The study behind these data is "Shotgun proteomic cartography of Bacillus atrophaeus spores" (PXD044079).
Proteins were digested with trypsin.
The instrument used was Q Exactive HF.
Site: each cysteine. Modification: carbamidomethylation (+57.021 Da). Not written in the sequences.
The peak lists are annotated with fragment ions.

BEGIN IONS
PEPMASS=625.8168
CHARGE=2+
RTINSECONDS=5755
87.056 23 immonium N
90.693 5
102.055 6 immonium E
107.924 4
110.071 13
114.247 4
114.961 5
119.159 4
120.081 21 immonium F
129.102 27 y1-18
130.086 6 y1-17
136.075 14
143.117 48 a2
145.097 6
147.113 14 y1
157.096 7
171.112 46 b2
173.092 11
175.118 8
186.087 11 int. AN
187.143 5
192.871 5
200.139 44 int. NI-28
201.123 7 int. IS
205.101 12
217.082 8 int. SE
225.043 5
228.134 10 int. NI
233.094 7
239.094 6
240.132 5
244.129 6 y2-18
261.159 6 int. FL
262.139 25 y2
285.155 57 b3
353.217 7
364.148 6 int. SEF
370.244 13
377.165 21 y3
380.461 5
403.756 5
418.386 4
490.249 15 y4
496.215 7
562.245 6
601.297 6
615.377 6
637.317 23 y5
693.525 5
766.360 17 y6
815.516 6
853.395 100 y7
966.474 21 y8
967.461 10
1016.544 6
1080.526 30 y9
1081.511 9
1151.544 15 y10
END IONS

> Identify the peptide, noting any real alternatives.
VANISEFLDDK (99%)

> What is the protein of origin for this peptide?
lipoate--protein ligase (BATR1942_02735, A0ABM5LUJ0), residues 182 to 192.

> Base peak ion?
At m/z 853.395 the ion is y7, which denotes the last 7 residues (SEFLDDK), charge 1+.

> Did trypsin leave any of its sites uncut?
No missed cleavages.